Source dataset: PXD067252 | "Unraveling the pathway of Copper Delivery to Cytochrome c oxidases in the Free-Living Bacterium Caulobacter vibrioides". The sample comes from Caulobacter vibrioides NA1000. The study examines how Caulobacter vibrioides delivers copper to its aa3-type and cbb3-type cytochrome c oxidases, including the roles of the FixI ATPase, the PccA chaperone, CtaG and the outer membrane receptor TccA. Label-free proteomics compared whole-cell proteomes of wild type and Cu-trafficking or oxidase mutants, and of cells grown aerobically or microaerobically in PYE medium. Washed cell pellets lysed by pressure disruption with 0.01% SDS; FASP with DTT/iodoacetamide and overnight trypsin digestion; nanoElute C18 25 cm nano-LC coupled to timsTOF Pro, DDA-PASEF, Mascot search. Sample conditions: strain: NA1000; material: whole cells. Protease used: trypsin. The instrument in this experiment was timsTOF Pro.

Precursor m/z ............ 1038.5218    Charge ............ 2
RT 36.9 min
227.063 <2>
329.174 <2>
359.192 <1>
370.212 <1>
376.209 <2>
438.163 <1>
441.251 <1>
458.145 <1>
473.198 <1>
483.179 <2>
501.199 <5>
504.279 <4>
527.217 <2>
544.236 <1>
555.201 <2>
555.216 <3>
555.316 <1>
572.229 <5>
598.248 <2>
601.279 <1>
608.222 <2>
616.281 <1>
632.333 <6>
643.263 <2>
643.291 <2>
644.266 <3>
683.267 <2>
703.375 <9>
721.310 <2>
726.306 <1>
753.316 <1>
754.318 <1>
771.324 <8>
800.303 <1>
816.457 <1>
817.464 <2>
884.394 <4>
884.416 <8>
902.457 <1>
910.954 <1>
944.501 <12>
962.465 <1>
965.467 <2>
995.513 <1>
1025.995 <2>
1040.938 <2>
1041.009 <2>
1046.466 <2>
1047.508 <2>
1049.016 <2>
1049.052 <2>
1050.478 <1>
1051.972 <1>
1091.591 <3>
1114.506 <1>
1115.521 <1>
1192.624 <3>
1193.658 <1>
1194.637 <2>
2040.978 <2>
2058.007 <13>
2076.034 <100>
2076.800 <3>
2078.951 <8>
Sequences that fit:
1. AGQEDAAQLTFQLAQQQTK [very strong, 99%]
Calculated mass: 2075.0283 Da; Intensity explained: 66%; Bond coverage: 11 of 18; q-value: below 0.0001; Neutral mass: 2075.029 Da; Order taken from the database: A1-D5, Q16-K19
Peaks accounted for: 359.192 -> y_3-NH3; 473.198 -> a_5; 483.179 -> b_5-H2O; 501.199 -> b_5; 504.279 -> y_4; 544.236 -> a_6; 555.201 -> b_6-NH3; 572.229 -> b_6; 632.333 -> y_5; 643.263 -> b_7; 703.375 -> y_6; 753.316 -> b_8-H2O; 771.324 -> b_8; 816.457 -> y_7; 884.416 -> b_9; 944.501 -> y_8; 1091.591 -> y_9; 1114.506 -> b_11-H2O; 1115.521 -> b_11-NH3; 1192.624 -> y_10; 2076.034 -> prec